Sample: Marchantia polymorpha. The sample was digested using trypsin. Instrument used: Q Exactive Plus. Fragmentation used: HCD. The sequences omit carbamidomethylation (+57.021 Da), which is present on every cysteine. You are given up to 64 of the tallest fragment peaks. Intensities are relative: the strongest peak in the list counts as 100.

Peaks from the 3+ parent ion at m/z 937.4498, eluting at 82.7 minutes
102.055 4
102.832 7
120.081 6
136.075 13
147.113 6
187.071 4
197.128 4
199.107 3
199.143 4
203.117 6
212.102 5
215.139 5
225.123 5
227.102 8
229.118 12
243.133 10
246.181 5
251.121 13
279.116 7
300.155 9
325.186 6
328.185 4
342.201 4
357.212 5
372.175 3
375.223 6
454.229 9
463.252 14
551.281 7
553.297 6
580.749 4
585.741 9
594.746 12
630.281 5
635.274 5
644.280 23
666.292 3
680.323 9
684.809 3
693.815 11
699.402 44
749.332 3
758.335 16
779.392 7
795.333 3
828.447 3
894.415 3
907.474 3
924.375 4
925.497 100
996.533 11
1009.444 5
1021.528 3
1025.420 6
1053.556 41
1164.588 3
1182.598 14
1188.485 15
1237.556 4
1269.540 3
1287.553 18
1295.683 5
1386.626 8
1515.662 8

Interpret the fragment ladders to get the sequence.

Precursor record: m/z 937.4498 | charge 3+ | neutral mass 2809.328 Da.

y ions, from the C-terminus, starting at water plus a proton (19.018):
y1 147.113: +128.095 = K
y2 246.181: +99.068 = V
y3 375.223: +129.042 = E
y ion 699.402: +324.179 = an unassigned stretch
y ion 828.447: +129.045 = E
y ion 925.497: +97.050 = P
y ion 996.533: +71.036 = A
y ion 1053.556: +57.023 = G
y ion 1182.598: +129.042 = E
y ion 1295.683: +113.085 = L/I
MH+ exceeds the last y ion by 1514.65, corresponding to an unassigned stretch

From a start of one proton (1.007), the b ions read from the N-terminal end:
b2 279.116: +278.109 = a mass that would fit D + Y, or F + M
b ion 666.292: +387.176 = an unassigned stretch
b ion 795.333: +129.041 = E
b ion 924.375: +129.042 = E
b ion 1025.420: +101.045 = T
b ion 1188.485: +163.065 = Y
b ion 1287.553: +99.068 = V
b ion 1386.626: +99.073 = V
b ion 1515.662: +129.036 = E

Result: [278.109 Da][387.176 Da]EETYVVELEGAPE[324.179 Da]EVK, incomplete where a mass is shown. Leu and Ile weigh the same, so both are written L.

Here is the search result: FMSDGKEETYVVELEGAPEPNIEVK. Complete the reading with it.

FM weighs 278.109, for the gap of 278.109.
SDGK weighs 387.175, for the gap of 387.176.
PNI weighs 324.180, for the gap of 324.179.
The whole peptide comes to 2809.337 Da, against 2809.328 measured.

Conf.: almost certain, 99%
Peak labels:
- 102.055: E immonium
- 120.081: F immonium
- 136.075: Y immonium
- 147.113: y1+
- 187.071: int. EG
- 199.107: int. PE-CO
- 199.143: int. VV
- 212.102: int. PN
- 215.139: int. EL-CO
- 225.123: int. EL-H2O
- 227.102: int. PE
- 229.118: int. VE
- 243.133: int. EL
- 246.181: y2+
- 251.121: a2+
- 279.116: b2+
- 300.155: int. LEG
- 325.186: int. PNI
- 328.185: int. VVE
- 342.201: int. VEL
- 357.212: y3-H2O+
- 372.175: int. ELE
- 375.223: y3+
- 454.229: int. EPNI
- 463.252: y8++
- 551.281: int. PEPNI
- 553.297: int. PNIEV
- 585.741: b10-H2O++
- 594.746: b10++
- 635.274: b11-H2O++
- 644.280: b11++
- 666.292: b6+
- 680.323: int. PEPNIE
- 684.809: b12-H2O++
- 693.815: b12++
- 699.402: y6+
- 749.332: b13-H2O++
- 758.335: b13++
- 795.333: b7+
- 828.447: y7+
- 924.375: b8+
- 925.497: y8+
- 996.533: y9+
- 1025.420: b9+
- 1053.556: y10+
- 1164.588: y11-H2O+
- 1182.598: y11+
- 1188.485: b10+
- 1269.540: b11-H2O+
- 1287.553: b11+
- 1295.683: y12+
- 1386.626: b12+
- 1515.662: b13+